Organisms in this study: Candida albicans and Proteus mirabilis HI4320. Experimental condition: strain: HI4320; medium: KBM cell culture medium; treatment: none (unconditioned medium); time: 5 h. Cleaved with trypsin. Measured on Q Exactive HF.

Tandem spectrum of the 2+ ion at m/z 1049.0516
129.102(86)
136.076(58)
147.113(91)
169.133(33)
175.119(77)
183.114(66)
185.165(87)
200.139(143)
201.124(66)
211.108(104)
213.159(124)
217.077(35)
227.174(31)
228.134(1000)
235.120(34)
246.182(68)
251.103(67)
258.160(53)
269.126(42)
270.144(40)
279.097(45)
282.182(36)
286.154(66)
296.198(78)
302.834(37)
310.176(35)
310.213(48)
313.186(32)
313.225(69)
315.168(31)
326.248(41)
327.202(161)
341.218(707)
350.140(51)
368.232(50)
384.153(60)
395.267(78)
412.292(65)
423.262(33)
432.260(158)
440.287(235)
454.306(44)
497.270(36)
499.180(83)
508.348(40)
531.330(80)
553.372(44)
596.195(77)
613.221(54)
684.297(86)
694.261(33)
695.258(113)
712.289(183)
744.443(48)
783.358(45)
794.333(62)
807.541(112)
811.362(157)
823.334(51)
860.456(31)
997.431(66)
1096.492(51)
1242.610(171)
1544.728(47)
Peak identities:
129.102	y(1)-H2O+
147.113	y(1)+
183.114	int. LS-H2O
185.165	int. IV-CO
200.139	a(2)+
201.124	int. LS
211.108	b(2)-NH3+
213.159	int. IV
228.134	b(2)+
246.182	y(2)+
258.160	int. VW-CO
269.126	int. PGN
286.154	int. VW
313.186	int. NVV
313.225	a(3)+
327.202	int. NIV
341.218	b(3)+
384.153	int. PGND
412.292	a(4)+
423.262	b(4)-NH3+
432.260	y(3)+
440.287	b(4)+
499.180	int. PGNDD
531.330	y(4)+
553.372	b(5)+
613.221	int. PGNDDN
744.443	y(6)+
1242.610	y(11)+
1544.728	y(14)+
Ranked matches:
- LNIVLSSQPGNDDNVVWVK	very strong
Chemical formula: C93H149N25O30; Calculated mass: 2096.0902 Da; Precursor error: -0.7 ppm; Share of listed intensity explained: 66%; Protein match: Dihydrofolate reductase (folA, B4F2I5); Precursor neutral mass: 2096.089 Da